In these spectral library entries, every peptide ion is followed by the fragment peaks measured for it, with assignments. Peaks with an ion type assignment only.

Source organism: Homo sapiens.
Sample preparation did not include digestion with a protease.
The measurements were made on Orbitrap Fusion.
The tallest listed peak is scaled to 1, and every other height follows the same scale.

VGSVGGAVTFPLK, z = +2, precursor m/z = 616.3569
	120.081 [0.018] imm(F)
	129.102 [0.018] a(2)
	157.097 [0.047] b(2)
	159.113 [0.067] internal SV-CO
	187.107 [0.018] internal SV
	226.118 [0.099] b(3)-H2O
	244.129 [0.096] b(3)
	260.197 [0.014] y(2)
	301.152 [0.014] internal GSVG
	325.186 [0.037] b(4)-H2O
	357.250 [0.186] y(3)
	504.318 [0.055] y(4)
	605.365 [0.062] y(5)
	704.434 [0.076] y(6)
	775.471 [0.038] y(7)
	832.493 [0.210] y(8)
	889.514 [1.000] y(9)
	988.585 [0.144] y(10)
	1075.613 [0.044] y(11)
	1132.633 [0.193] y(12)
Certainty: very high